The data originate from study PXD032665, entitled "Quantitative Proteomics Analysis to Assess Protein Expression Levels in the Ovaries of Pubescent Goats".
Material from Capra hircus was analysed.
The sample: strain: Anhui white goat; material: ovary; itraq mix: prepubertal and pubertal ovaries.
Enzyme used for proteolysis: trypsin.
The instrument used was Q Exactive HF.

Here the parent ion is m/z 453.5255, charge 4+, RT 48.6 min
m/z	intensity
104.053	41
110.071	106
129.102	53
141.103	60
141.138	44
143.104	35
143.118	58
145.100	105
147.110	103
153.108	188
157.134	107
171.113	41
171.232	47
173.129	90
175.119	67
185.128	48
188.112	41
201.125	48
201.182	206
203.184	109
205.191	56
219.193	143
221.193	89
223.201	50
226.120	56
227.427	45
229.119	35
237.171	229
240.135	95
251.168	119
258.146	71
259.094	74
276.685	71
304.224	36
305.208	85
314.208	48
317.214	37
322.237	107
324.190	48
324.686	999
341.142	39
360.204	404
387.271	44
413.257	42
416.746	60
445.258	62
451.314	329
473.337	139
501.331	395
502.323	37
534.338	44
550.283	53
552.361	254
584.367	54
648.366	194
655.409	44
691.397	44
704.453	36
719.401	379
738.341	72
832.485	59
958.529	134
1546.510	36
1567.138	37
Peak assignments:
ion	m/z
y(1)	451.314
y(2)	552.361
y(2)^2	276.685
b(2)	501.331
b(3)	648.366
b(4)	719.401
b(5)	832.485
y(3)-H2O^2	317.214
y(4)-H2O	704.453
b(3)-CH4SO	584.367
b(7)-H2O	958.529
a(2)	473.337
M immonium	104.053
Call: (+304.21)-T(-18.01)LM(+15.99)ALGSLAVTK(+304.21) (confidence 90%)
Mods: an iTRAQ 8-plex tag on the N-terminus, dehydration on T1, oxidation on M3 and an iTRAQ 8-plex tag on K12
Mass error: -6.5 ppm
Explained intensity: 30%